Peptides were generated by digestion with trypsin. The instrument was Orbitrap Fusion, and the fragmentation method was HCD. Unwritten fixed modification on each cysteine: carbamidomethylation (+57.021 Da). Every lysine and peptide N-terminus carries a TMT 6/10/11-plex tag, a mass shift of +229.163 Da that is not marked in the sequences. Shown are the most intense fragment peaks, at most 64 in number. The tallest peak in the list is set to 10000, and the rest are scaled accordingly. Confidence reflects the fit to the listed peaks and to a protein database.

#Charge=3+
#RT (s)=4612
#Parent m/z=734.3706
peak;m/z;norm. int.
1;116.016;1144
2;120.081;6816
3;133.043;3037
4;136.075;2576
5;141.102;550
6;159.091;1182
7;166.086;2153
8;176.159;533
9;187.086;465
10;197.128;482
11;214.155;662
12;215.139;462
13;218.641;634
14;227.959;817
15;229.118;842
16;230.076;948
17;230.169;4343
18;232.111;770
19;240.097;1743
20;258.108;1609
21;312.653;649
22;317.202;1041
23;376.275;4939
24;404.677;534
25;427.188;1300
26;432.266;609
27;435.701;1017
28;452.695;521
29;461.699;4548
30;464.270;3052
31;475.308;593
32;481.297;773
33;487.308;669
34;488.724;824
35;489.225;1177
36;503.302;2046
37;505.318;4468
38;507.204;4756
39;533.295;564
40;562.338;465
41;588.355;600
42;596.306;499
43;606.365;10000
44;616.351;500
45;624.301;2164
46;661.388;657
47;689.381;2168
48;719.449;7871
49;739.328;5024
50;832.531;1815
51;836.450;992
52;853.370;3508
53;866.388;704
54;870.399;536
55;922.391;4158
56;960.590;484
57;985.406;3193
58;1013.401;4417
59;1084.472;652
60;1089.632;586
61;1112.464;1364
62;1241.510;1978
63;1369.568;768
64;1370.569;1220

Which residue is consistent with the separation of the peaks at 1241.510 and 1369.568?
Measured gap 128.058 versus residue mass 128.059: a match to glutamine (Q).

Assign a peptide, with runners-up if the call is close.
1. SFCDNCVEQIITEK (0.99)

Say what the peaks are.
120.081: imm F | 133.043: imm C(cam) | 197.128: internal-IT-H2O | 215.139: internal-IT | 229.118: internal-VE | 230.076: internal-DN | 230.169: cleaved tag | 240.097: internal-EQ-H2O | 258.108: internal-EQ | 317.202: b1 | 376.275: y1 | 464.270: b2 | 487.308: y2-H2O | 505.318: y2 | 588.355: y3-H2O | 596.306: a3 | 606.365: y3 | 624.301: b3 | 719.449: y4 | 739.328: b4 | 832.531: y5 | 853.370: b5 | 960.590: y6 | 985.406: a6 | 1013.401: b6 | 1084.472: a7 | 1089.632: y7 | 1112.464: b7 | 1241.510: b8 | 1369.568: b9 | 1370.569: b9 iso1

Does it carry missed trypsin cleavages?
None.

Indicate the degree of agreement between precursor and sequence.
The theoretical m/z is 734.3709, which gives an error of -0.5 ppm.

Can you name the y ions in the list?
y1, y2, y3, y4, y5, y6 and y7.